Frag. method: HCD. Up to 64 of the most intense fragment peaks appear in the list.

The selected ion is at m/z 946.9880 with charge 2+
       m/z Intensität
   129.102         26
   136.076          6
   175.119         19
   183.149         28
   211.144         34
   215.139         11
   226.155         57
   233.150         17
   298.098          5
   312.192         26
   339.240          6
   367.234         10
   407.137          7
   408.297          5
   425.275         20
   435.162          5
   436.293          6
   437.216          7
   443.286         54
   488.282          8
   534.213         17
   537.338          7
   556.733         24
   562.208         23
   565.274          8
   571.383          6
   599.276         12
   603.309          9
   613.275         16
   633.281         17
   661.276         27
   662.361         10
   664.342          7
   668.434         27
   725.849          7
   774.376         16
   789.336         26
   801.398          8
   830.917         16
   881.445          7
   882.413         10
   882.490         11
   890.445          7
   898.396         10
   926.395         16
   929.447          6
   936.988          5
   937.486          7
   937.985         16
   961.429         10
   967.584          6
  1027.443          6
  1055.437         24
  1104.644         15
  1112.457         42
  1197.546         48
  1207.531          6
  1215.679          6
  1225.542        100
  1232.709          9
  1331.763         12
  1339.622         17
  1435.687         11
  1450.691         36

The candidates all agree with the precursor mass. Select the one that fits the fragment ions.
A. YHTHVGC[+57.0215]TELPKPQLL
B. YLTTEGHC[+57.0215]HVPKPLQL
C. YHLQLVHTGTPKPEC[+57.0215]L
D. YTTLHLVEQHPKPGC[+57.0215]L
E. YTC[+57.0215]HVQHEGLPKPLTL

E = YTC[+57.0215]HVQHEGLPKPLTL.

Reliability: very high, 99%
Ions assigned: 136.076 -> immonium Y, 183.149 -> internal LP-CO, 211.144 -> internal LP, 215.139 -> y(2)-H2O+, 226.155 -> internal PK, 233.150 -> y(2)+, 298.098 -> internal C[+57.0215]H, 312.192 -> internal PLT, 339.240 -> internal LPK, 407.137 -> b(3)-H2O+, 425.275 -> y(4)-H2O+, 436.293 -> internal LPKP, 437.216 -> internal HEGL, 443.286 -> y(4)+, 534.213 -> a(4)+, 537.338 -> internal PKPLT, 556.733 -> b(9)++, 562.208 -> b(4)+, 571.383 -> y(5)+, 613.275 -> b(10)++, 633.281 -> a(5)+, 661.276 -> b(5)+, 668.434 -> y(6)+, 725.849 -> b(12)++, 774.376 -> b(13)++, 789.336 -> b(6)+, 830.917 -> b(14)++, 881.445 -> b(15)++, 898.396 -> a(7)+, 926.395 -> b(7)+, 937.985 -> parent-H2O++, 967.584 -> y(9)+, 1027.443 -> a(8)+, 1055.437 -> b(8)+, 1104.644 -> y(10)+, 1112.457 -> b(9)+, 1197.546 -> a(10)+, 1207.531 -> b(10)-H2O+, 1215.679 -> y(11)-NH3+, 1225.542 -> b(10)+, 1232.709 -> y(11)+, 1331.763 -> y(12)+, 1450.691 -> b(12)+